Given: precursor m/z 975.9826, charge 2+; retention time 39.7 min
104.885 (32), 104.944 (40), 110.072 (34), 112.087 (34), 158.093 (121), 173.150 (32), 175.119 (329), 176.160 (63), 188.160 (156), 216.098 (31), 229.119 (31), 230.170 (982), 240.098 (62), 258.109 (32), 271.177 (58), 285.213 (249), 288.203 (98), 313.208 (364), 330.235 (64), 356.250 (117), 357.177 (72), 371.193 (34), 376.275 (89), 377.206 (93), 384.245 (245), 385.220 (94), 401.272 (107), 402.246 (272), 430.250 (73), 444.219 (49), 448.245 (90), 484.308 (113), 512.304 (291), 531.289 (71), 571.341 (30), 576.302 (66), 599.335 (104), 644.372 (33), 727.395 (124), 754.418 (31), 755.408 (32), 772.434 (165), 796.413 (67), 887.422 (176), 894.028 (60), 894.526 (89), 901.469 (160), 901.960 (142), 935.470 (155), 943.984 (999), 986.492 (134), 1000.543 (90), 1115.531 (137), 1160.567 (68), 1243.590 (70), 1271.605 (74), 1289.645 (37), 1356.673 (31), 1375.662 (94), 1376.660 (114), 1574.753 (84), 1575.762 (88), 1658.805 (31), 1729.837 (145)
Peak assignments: imm R-NH3 at 112.087 | y1-NH3 at 158.093 | y1 at 175.119 | whole tag at 230.170 | y2-NH3 at 271.177 | y2 at 288.203 | int. VEQ at 357.177 | int. EQL at 371.193 | b1 at 377.206 | b2-CH4SO at 384.245 | y3-NH3 at 385.220 | y3 at 402.246 | b2 at 448.245 | b3-CH4SO at 512.304 | y4 at 531.289 | b3 at 576.302 | b4-CH4SO at 599.335 | y5 at 644.372 | b5-CH4SO at 727.395 | y6-H2O at 754.418 | y6-NH3 at 755.408 | y6 at 772.434 | b6-CH4SO at 887.422 | y7 at 901.469 | prec-CH4SO²⁺ at 943.984 | b7-CH4SO at 986.492 | y8 at 1000.543 | b8-CH4SO at 1115.531 | y9 at 1160.567 | b9-CH4SO at 1243.590 | y10-NH3 at 1271.605 | b10-CH4SO at 1356.673 | y11 at 1375.662 | y11+i at 1376.660 | y13 at 1574.753 | y13+i at 1575.762
Best candidate: [TMT6plex]-M[Oxidation]AQSQC[Carbamidomethyl]VEQLENLR, probability 0.99
Chemical formula: C76[13C]4H136N23[15N]O28S2
Explained intensity: 70%
Bonds covered: 12 of 13
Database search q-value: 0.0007
Source protein: MAP3K7 C-terminal-like protein (Map3k7cl, P58500)
Organism: Mus musculus

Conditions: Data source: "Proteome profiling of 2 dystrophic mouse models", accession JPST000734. Organism: Mus musculus. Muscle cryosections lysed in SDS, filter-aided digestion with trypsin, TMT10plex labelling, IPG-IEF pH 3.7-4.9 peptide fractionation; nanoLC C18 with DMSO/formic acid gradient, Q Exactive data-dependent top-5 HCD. Sample conditions: strain: C57BL/6 background; material: tibialis anterior muscle; health: mixed: healthy and Duchenne muscular dystrophy models; time: 16 weeks of age; multiplexed genotypes: wild type, mdx, mdx52 (3 mice each); fraction: IEF fraction 55. Digestion enzyme: trypsin. Setup: Q Exactive, HCD.